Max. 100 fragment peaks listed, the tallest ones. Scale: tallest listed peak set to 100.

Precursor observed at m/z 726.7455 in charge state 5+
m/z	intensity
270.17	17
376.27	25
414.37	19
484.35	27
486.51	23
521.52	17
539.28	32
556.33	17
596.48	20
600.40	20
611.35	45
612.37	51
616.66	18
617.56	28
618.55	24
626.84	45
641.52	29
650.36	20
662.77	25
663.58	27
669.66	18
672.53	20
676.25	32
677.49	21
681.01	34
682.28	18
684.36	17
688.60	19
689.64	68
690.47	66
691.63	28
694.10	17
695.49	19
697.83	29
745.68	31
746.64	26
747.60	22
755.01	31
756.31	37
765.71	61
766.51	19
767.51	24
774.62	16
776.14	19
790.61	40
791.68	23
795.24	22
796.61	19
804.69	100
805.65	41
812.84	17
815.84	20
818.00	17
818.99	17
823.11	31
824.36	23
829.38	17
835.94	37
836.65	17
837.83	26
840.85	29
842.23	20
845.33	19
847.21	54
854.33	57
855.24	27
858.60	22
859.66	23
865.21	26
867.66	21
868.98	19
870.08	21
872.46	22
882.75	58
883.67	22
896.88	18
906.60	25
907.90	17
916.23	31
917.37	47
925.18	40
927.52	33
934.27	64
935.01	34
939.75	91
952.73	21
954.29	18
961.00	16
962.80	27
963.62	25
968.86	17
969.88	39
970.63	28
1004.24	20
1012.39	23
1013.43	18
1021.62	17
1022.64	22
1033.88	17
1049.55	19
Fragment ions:
376.27	y3
539.28	y4
676.25	y5
790.61	y6
927.52	y7
755.01	y12(2+)
934.27	y15(2+)
969.88	y16(2+)
270.17	b2
484.35	b4
612.37	b5
765.71	b13(2+)
847.21	b14(2+)
882.75	b15(2+)
791.68	y6 M+1
Sequence: LRVDKNSWQEGDTYAC[+57.0215]VVMHEALHNHYTQK (almost certain, 99%)
Explained intensity: 21%
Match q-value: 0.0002
Order not fixed by the main ion series: L1-R2, V3-D4, N6-T13, C16-V18, M19-L23, T28-K30

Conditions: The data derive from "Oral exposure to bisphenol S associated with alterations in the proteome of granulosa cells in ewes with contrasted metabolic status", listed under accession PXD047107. The material is from Ovis aries. Proteins were proteolysed with trypsin. Recorded on LTQ Orbitrap Velos. Fragment m/z values are accurate only to about 0.5.